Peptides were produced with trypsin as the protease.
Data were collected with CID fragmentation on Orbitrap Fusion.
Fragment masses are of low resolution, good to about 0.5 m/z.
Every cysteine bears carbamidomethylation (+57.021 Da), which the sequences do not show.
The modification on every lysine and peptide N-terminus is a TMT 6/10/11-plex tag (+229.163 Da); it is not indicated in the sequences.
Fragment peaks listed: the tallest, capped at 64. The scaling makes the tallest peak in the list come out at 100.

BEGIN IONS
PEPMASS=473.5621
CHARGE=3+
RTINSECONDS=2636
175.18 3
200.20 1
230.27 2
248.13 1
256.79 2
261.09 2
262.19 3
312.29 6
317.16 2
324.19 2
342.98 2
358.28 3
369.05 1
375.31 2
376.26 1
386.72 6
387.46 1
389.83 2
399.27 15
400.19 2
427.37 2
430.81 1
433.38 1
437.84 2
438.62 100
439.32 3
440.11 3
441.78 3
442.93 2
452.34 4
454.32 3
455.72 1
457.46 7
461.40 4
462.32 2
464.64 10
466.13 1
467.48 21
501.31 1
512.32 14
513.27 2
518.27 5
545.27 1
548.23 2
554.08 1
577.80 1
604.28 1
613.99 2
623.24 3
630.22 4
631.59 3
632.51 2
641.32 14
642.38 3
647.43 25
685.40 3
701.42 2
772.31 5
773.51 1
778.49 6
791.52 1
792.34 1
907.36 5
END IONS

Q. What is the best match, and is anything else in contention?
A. GACEMELSHR
Certainty: 99%

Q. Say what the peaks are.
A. 175.18 -> y1; 399.27 -> y3; 512.32 -> y4; 641.32 -> y5; 772.31 -> y6; 386.72 -> y6++; 358.28 -> b2; 518.27 -> b3; 647.43 -> b4; 778.49 -> b5; 907.36 -> b6; 454.32 -> b6++; 467.48 -> p-H2O+++; 400.19 -> y3 isotope; 513.27 -> y4 isotope; 642.38 -> y5 isotope; 773.51 -> y6 isotope

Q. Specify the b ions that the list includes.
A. b2, b3, b4, b5 and b6.

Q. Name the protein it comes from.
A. CCT-theta (PAPYR_2880, A0ABQ8UNA1), residues 404 to 413.